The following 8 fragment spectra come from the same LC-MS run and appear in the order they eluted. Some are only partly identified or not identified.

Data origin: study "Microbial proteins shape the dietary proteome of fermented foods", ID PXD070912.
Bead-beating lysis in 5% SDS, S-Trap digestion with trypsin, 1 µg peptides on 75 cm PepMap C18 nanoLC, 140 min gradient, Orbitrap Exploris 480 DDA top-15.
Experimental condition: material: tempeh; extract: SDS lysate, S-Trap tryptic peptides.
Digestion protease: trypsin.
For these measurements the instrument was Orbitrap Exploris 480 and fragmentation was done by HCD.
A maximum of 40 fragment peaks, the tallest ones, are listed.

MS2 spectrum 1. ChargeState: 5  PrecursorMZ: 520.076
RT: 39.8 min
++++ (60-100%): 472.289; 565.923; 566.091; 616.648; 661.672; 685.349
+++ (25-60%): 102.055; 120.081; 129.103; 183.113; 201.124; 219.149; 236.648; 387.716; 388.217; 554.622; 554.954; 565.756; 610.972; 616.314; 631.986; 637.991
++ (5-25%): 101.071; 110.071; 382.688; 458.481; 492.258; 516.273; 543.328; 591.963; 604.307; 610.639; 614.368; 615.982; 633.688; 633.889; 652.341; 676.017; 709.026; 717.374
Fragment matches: y4 (472.289); y4^2 (236.648); y5 (543.328); y6 (614.368); b18^3 (604.307); b19^3 (637.991); b20^3 (661.672); b21^3 (685.349); b22^3 (709.026); y1-18 (102.055); immonium Q (101.071)
Likeliest peptide: RDDAPRPGQPGQGPRPAGTAAAPVRT (confidence 0.60) / something unlisted (confidence 0.40)

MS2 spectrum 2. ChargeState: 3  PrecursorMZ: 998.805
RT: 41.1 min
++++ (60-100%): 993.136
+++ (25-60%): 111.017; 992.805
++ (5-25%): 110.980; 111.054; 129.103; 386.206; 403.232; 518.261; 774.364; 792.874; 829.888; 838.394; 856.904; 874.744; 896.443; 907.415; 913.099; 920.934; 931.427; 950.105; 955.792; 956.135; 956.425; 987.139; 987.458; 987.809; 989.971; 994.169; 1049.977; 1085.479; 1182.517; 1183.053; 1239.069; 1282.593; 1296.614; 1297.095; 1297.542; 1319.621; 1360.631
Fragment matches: y3 (403.232); y4 (518.261); y7 (896.443); y10 (1282.593); y12^2 (774.364); y13^2 (838.394); y15^2 (931.427); y22^3 (874.744); y24^3 (955.792); b12 (1319.621); b14^2 (792.874); b15^2 (856.904); b16^2 (920.934); b18^2 (1049.977); b20^2 (1182.517); b21^2 (1239.069); b22^2 (1296.614); b23^2 (1360.631); y1-18 (129.103); y3-17 (386.206); y13-17^2 (829.888); p-18^3 (992.805); p-17^3 (993.136)
Likeliest peptide: EKDRDFSVGVADQHQQEEHQLDQQK (confidence 0.90)
Modified residues: none; Molecular formula: C124H192N40O47; Monoisotopic mass: 2993.3864 Da; Share of listed intensity explained: 62%

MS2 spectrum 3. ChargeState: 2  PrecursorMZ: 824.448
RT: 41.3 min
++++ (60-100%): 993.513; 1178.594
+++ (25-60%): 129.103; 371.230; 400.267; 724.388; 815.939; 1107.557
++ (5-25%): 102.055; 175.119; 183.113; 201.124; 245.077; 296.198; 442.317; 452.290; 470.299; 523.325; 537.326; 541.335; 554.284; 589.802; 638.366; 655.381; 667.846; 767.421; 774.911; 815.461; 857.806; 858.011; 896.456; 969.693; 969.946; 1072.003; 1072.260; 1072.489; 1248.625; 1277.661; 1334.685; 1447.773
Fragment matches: y1 (175.119); y3 (400.267); y4 (537.326); y6 (767.421); y7 (896.456); y8 (993.513); y9 (1107.557); y9^2 (554.284); y10 (1178.594); y10^2 (589.802); y11 (1277.661); y12 (1334.685); y12^2 (667.846); y13 (1447.773); y13^2 (724.388); y14^2 (774.911); b2 (201.124); b4 (371.230); b5 (470.299); b6 (541.335); b7 (655.381); b12 (1248.625); b2-18 (183.113); b3-18 (296.198); b5-18 (452.290); b6-18 (523.325); p-17^2 (815.939); immonium E (102.055)
Likeliest peptide: VTLGVANPEETHPKR (confidence 0.99)
Modified residues: none; Molecular formula: C71H118N22O23; Monoisotopic mass: 1646.8740 Da; Share of listed intensity explained: 81%

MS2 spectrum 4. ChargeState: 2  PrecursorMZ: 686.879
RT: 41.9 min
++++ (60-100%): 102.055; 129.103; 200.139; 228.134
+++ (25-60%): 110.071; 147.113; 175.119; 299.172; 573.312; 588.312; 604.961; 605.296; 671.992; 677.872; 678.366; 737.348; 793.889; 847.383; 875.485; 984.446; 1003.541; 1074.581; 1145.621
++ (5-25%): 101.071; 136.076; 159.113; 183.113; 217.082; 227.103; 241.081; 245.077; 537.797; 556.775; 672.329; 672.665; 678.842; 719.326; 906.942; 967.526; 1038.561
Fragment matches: y1 (147.113); y8 (875.485); y9 (1003.541); y10 (1074.581); y10^2 (537.797); y11 (1145.621); y11^2 (573.312); b2 (228.134); b3 (299.172); y1-18 (129.103); a2 (200.139); p-18^2 (677.872); p-17^2 (678.366); immonium Q (101.071); immonium E (102.055)
Likeliest peptide: NLAAQAKDATLEK (confidence 0.90)
Modified residues: none; Molecular formula: C58H101N17O21; Monoisotopic mass: 1371.7358 Da; Share of listed intensity explained: 55%

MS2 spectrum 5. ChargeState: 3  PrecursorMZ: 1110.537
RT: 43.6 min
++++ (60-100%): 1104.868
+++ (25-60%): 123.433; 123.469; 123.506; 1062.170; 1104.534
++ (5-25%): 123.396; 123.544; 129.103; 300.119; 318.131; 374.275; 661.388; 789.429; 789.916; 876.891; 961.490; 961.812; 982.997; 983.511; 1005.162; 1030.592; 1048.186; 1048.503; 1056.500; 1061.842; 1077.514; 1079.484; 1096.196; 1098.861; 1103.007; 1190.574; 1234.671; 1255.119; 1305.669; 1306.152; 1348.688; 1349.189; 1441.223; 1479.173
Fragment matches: y3 (374.275); y6 (661.388); y9 (1030.592); y11 (1234.671); y14^2 (789.429); y18^2 (982.997); y22^2 (1190.574); y25^2 (1348.688); y27^2 (1441.223); b3 (318.131); b10 (1079.484); b17^2 (876.891); y1-18 (129.103); b3-18 (300.119); p-18^3 (1104.534); p-17^3 (1104.868); y25^2+i (1349.189)
Likeliest peptide: TSEMGQSTKESAQSGKDNTQGFLQQTGEKVK (confidence 0.90)
Modified residues: none; Molecular formula: C136H225N41O54S; Monoisotopic mass: 3328.5841 Da; Share of listed intensity explained: 44%

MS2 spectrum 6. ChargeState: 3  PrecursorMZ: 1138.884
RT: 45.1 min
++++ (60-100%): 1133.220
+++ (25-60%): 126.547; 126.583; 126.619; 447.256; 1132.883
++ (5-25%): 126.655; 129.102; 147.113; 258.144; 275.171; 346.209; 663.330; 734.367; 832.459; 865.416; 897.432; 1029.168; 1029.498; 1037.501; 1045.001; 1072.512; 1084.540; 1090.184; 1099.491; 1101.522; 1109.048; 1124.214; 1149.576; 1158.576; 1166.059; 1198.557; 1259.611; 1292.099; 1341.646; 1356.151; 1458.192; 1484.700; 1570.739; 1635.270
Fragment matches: y1 (147.113); y2 (275.171); y3 (346.209); y4 (447.256); y6 (663.330); y7 (734.367); y8 (897.432); y10 (1099.491); y11 (1198.557); y16^2 (865.416); y19^2 (1037.501); y21^2 (1166.059); y23^2 (1292.099); y24^2 (1356.151); y26^2 (1458.192); y28^3 (1029.168); b8 (832.459); b10 (1084.540); b12 (1341.646); b19^2 (1045.001); b20^2 (1109.048); b21^2 (1158.576); b23^2 (1259.611); b27^2 (1484.700); b29^2 (1570.739); y1-18 (129.102); y2-17 (258.144); b21-18^2 (1149.576); p-18^3 (1132.883); p-17^3 (1133.220); y28^3+i (1029.498)
Likeliest peptide: LSEGLGFKHDQESKESTTNKVSDYATDTAQK (confidence 0.99)
Modified residues: none; Molecular formula: C144H228N40O56; Monoisotopic mass: 3413.6223 Da; Share of listed intensity explained: 73%

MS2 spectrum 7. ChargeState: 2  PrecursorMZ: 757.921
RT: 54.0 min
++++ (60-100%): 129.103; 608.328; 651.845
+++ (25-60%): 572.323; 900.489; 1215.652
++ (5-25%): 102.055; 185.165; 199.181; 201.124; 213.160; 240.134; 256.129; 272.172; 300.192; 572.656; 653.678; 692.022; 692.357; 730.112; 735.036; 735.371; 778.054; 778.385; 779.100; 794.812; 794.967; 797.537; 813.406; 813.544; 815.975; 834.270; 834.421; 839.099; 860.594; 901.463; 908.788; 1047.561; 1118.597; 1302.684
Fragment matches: y2 (272.172); y8 (900.489); y9 (1047.561); y10 (1118.597); y11 (1215.652); y11^2 (608.328); y12 (1302.684); y12^2 (651.845); b2 (213.160); b3 (300.192); a2 (185.165); int SPA (256.129); immonium E (102.055)
Likeliest peptide: LVSPAFSNEGKLPR (confidence 0.90)
Modified residues: none; Molecular formula: C68H111N19O20; Monoisotopic mass: 1513.8253 Da; Share of listed intensity explained: 50%

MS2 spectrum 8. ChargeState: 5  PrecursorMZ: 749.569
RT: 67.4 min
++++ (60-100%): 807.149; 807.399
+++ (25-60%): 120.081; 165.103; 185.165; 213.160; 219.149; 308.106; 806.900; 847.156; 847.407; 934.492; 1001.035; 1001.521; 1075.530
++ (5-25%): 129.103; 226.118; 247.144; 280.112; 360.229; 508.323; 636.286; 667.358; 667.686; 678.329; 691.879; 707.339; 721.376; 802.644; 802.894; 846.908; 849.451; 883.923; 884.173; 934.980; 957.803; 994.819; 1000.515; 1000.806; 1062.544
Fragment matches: y9^2 (508.323); y12^2 (691.879); y15^2 (849.451); y26^3 (957.803); y29^3 (1075.530); b2 (213.160); b3 (360.229); y1-18 (129.103); a2 (185.165); immonium F (120.081)
Likeliest peptide: LVFC[+57.0215]PQQAEDDKC[+57.0215]GDIGISIDHDDGTRRLVVSK (confidence 0.90)
Modified residues: carbamidomethylation on C4 and carbamidomethylation on C13; Molecular formula: C157H255N47O55S2; Monoisotopic mass: 3742.8043 Da; Share of listed intensity explained: 24%